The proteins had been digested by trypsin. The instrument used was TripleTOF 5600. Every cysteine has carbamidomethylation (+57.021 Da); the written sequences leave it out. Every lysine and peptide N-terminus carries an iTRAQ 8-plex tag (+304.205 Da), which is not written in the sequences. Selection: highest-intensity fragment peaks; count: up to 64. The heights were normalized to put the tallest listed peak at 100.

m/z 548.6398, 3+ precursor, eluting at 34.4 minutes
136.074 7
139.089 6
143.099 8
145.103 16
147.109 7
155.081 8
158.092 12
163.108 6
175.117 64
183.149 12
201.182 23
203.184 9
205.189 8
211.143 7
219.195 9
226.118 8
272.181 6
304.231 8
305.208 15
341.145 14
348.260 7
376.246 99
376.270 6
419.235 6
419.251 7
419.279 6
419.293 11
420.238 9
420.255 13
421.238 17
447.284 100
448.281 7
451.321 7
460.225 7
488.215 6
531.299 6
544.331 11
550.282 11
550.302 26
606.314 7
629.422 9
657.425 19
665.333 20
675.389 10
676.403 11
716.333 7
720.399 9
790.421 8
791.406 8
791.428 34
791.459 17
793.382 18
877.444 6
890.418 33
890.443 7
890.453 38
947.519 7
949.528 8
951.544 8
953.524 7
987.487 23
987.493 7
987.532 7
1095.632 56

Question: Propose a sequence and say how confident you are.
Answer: AAPLPPQDFLDR
Match confidence: 0.99

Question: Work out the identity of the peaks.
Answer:
447.284  b2
376.246  b1
175.117  y1
550.302  y4
987.487  y8
665.333  y5
657.425  b4
793.382  y6
341.145  internal-PQD
183.149  internal-PL-CO
158.092  y1-NH3
544.331  b3
419.293  a2
629.422  a4
226.118  internal-PQ
348.260  a1
890.443  y7
211.143  internal-PL
488.215  internal-PQDF

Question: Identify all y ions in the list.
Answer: y1, y4, y5, y6, y7 and y8.

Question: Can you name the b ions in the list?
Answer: b1, b2, b3 and b4.

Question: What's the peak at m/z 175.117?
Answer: The annotation at m/z 175.117 is y1, which stands for the last residue (R), charge 1+.